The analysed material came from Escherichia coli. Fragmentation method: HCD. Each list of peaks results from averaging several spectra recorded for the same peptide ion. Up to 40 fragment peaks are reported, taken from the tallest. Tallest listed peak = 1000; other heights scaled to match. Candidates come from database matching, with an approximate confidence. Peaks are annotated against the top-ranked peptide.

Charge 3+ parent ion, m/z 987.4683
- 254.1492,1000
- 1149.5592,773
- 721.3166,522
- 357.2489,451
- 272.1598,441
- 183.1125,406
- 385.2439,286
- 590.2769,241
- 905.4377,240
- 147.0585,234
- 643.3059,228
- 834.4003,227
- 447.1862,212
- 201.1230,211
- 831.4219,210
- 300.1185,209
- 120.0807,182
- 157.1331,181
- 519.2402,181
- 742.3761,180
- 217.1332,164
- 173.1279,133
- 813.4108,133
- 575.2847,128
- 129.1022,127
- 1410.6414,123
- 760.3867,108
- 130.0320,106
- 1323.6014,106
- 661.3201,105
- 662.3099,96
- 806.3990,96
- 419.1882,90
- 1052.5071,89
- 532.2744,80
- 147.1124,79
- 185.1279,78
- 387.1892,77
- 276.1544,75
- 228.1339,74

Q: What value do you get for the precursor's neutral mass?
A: M = (m/z − 1.00728) × 3 = 2959.383 Da.

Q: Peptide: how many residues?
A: The peptide is 27 residues long.

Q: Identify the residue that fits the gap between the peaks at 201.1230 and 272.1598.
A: The distance between the peaks is 71.0368, which fits the residue mass of alanine (A), 71.0371.

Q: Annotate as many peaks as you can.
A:
* 120.0807 = imm(F)
* 129.1022 = y1-H2O
* 147.1124 = y1
* 157.1331 = internal-AI-CO
* 173.1279 = a2
* 183.1125 = b2-H2O
* 185.1279 = internal-AI
* 201.1230 = b2
* 254.1492 = b3-H2O
* 272.1598 = b3
* 276.1544 = y2
* 300.1185 = internal-PSD
* 357.2489 = a4
* 385.2439 = b4
* 387.1892 = y3-H2O
* 447.1862 = internal-PSDF
* 519.2402 = y4
* 575.2847 = y10²⁺
* 590.2769 = y5
* 661.3201 = internal-PSDFIT
* 721.3166 = y6
* 813.4108 = b8-H2O
* 831.4219 = b8
* 834.4003 = y7
* 905.4377 = y8
* 1052.5071 = y9
* 1149.5592 = y10

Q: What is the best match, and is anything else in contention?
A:
#1 VTAIPSDFITVASTE(diox)SC(cam)PFAIMANEEK, 99%